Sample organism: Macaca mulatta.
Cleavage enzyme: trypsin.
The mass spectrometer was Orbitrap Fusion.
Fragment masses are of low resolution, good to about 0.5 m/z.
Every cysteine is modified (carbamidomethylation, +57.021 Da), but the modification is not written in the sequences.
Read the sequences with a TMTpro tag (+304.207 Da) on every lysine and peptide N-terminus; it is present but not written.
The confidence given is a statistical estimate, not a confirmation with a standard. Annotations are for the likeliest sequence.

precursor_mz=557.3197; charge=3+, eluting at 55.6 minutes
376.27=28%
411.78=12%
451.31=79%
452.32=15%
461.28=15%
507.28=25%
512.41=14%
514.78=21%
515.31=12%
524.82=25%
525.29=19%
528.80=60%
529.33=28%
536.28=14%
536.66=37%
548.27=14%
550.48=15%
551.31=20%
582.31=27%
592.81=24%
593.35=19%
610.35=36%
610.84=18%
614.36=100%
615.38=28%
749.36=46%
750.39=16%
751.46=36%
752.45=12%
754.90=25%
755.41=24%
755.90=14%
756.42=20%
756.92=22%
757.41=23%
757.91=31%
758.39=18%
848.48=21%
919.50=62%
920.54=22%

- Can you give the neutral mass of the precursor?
  The neutral mass is 1668.937 Da, from (m/z − 1.00728) × 3.

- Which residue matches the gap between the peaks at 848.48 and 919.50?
  The gap comes to 71.02. The residue that fits is alanine (A), residue mass 71.04.

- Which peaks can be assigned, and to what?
    451.31 y1 +K
  614.36 y2 +Y
  751.46 y3 +H
  376.27 y3 2+
  411.78 y4 2+ +A
  461.28 y5 2+ +V
  582.31 y7 2+ +LE
  507.28 b2 +SD
  749.36 b4 +LE
  848.48 b5 +V
  919.50 b6 +A
  528.80 b7 2+ +H
  610.35 b8 2+ +Y
  551.31 precursor-H2O 3+
  452.32 y1 isotope
  615.38 y2 isotope
  750.39 b4 isotope
  752.45 y3 isotope
  920.54 b6 isotope

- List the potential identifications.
  SDLEVAHYK 0.99

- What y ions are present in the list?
  y1, y2, y3, y4, y5 and y7.

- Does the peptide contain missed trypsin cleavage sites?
  No site was missed.

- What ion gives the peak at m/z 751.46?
  m/z 751.46: y3, the last 3 residues (HYK), charge 1+.